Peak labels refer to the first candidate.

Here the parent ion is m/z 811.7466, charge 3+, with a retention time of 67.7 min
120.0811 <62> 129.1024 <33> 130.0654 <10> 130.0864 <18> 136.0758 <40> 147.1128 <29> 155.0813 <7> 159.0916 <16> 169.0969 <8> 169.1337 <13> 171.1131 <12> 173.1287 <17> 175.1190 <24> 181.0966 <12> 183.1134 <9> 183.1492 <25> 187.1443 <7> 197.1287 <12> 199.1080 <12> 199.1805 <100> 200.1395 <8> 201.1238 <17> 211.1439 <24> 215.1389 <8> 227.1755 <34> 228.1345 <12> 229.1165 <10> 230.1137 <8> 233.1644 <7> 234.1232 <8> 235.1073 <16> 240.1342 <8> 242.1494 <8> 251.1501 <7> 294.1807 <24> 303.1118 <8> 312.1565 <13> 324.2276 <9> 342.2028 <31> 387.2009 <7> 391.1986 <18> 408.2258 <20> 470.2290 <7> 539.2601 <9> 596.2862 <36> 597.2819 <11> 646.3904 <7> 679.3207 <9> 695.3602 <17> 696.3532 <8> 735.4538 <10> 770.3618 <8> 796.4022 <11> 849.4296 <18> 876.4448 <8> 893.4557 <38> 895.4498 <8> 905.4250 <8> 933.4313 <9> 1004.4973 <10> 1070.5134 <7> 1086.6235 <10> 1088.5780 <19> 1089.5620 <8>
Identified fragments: 147.1128 is y1+ +K | 294.1807 is y2+ +F | 408.2258 is y3+ +N | 539.2601 is y4+ +M | 596.2862 is y5+ +G | 695.3602 is y6+ +V | 796.4022 is y7+ +T | 893.4557 is y8+ +P | 227.1755 is b2+ +LL | 770.3618 is b7+ | 129.1024 is y1-H2O+ | 130.0864 is y1-NH3+ | 391.1986 is y3-NH3+ | 199.1805 is a2+ | 171.1131 is int PT-CO | 173.1287 is int SL-CO | 181.0966 is int PT-H2O | 183.1134 is int SL-H2O | 199.1080 is int PT | 200.1395 is int NL-CO | 201.1238 is int SL | 228.1345 is int NL | 230.1137 is int TQ | 242.1494 is int LQ | 303.1118 is int GMN | 120.0811 is imm F
ID: LLDFGSLSNLQVTQPTVGMNFK + an aluminium ion in place of three protons (+23.958 Da) (site open)
ID confidence: uncertain, 40%
Measured neutral mass: 2432.218 Da

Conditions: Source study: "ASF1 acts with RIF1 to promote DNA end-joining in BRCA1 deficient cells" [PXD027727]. Source organism: Homo sapiens. Sample details: strain: HEK293T; material: cells; genotype: overexpression of SFB-tagged ASF1B; treatment: bait: SFB-ASF1B; extract: tandem affinity purification. The peptides come from proteins digested with trypsin. Spectra were acquired by HCD fragmentation; the instrument was Q Exactive HF.